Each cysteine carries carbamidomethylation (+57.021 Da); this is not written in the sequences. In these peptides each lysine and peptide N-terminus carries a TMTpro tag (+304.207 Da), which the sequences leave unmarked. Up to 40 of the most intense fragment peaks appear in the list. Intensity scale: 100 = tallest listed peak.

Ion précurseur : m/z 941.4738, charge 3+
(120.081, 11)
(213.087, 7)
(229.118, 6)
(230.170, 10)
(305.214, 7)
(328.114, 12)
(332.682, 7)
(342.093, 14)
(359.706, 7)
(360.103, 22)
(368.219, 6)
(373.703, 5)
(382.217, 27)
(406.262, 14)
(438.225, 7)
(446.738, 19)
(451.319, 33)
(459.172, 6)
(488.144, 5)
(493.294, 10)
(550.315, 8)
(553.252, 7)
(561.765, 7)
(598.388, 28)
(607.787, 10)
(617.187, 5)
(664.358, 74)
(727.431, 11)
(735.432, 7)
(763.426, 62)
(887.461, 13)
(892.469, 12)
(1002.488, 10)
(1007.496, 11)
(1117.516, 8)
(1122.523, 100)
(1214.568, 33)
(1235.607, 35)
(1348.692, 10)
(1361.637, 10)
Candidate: TSGNVEDDLIIFPDDCEFK
Confidence: 99%
Modifications: only the fixed ones | Calculated mass: 2821.3977 Da | Matched intensity: 85% | Backbone bonds with an ion: 18 of 18 | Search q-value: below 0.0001 | Source protein: Proteasomal ubiquitin receptor ADRM1 (ADRM1, Q16186) | Location: 65-83 | Protein's organism: Homo sapiens
Fragment ions: [(451.319, "y1"), (598.388, "y2"), (727.431, "y3"), (887.461, "y4"), (1002.488, "y5"), (1117.516, "y6"), (1214.568, "y7"), (607.787, "y7++"), (1361.637, "y8"), (406.262, "b1"), (493.294, "b2"), (550.315, "b3"), (664.358, "b4"), (763.426, "b5"), (892.469, "b6"), (1007.496, "b7"), (1122.523, "b8"), (1235.607, "b9"), (1348.692, "b10"), (735.432, "a5"), (213.087, "internal PD"), (229.118, "internal VE"), (328.114, "internal PDD"), (342.093, "internal EDD-H2O"), (360.103, "internal EDD"), (459.172, "internal VEDD"), (488.144, "internal PDDC"), (617.187, "internal PDDCE"), (120.081, "Imm-F"), (305.214, "tag ion")]

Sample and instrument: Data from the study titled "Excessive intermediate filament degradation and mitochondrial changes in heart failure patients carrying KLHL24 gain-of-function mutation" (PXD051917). Sample origin: Homo sapiens. Enzyme used for proteolysis: trypsin. MS instrument: Orbitrap Exploris 480 | fragmentation: HCD.